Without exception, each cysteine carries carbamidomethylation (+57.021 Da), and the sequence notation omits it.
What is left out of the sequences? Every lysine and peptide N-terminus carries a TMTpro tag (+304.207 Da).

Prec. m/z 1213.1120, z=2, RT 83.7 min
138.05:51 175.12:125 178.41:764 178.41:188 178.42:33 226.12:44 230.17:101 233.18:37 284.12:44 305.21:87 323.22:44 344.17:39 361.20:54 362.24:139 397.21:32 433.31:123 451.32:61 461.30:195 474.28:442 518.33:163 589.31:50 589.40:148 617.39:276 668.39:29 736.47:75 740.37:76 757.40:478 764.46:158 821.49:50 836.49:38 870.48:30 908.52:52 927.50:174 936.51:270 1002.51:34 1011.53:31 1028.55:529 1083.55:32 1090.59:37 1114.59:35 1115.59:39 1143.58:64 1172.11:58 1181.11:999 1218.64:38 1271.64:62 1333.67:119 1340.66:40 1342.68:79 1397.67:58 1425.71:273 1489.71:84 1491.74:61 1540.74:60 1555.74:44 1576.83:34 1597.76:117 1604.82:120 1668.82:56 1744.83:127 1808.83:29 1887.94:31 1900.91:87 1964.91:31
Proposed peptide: GVGVFGDM[Oxidation]AQDTGIPADIWR (very strong)
PTMs: oxidation on M8
Molecular formula: C101[13C]7H166N26[15N]2O33S
Theoretical neutral mass: 2424.2068 Da
Precursor mass error: +1.1 ppm
Explained intensity: 80%
Cleavages seen: 18 of 19
Observed mass: 2424.209 Da
Assignments: 175.12 = y1; 284.12 = int. PAD; 305.21 = cleaved tag; 344.17 = y2-NH3; 361.20 = y2; 362.24 = b1; 397.21 = int. IPAD; 433.31 = a2; 461.30 = b2; 474.28 = y3; 518.33 = b3; 589.31 = y4; 589.40 = a4; 617.39 = b4; 736.47 = a5; 740.37 = y6-NH3; 757.40 = y6; 764.46 = b5; 821.49 = b6; 870.48 = y7; 908.52 = a7; 927.50 = y8; 936.51 = b7; 1011.53 = y9-NH3; 1028.55 = y9; 1083.55 = b8; 1090.59 = b9-CH4SO; 1143.58 = y10; 1181.11 = precursor-CH4SO 2+; 1218.64 = b10-CH4SO; 1271.64 = y11; 1333.67 = b11-CH4SO; 1342.68 = y12; 1397.67 = b11; 1425.71 = y13-CH4SO; 1489.71 = y13; 1491.74 = b13-CH4SO; 1540.74 = y14-CH4SO; 1555.74 = b13; 1597.76 = y15-CH4SO; 1604.82 = b14-CH4SO; 1668.82 = b14; 1744.83 = y16-CH4SO; 1808.83 = y16; 1887.94 = b17-CH4SO; 1900.91 = y18-CH4SO; 1964.91 = y18

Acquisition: The sample analysed here came from Homo sapiens. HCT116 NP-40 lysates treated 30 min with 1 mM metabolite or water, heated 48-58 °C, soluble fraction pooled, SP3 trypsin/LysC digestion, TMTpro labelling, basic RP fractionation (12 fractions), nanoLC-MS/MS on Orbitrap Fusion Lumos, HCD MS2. Recorded for this sample: strain: HCT116; material: cell lysate; extract: soluble fraction after 48-58 °C heat gradient; multiplexed treatments: water control, O-acetyl-ADP-ribose, ADP-ribose, nicotinamide, NAD, AMP (1 mM each). Digest: trypsin. MS instrument: Orbitrap Fusion Lumos | fragmentation: HCD.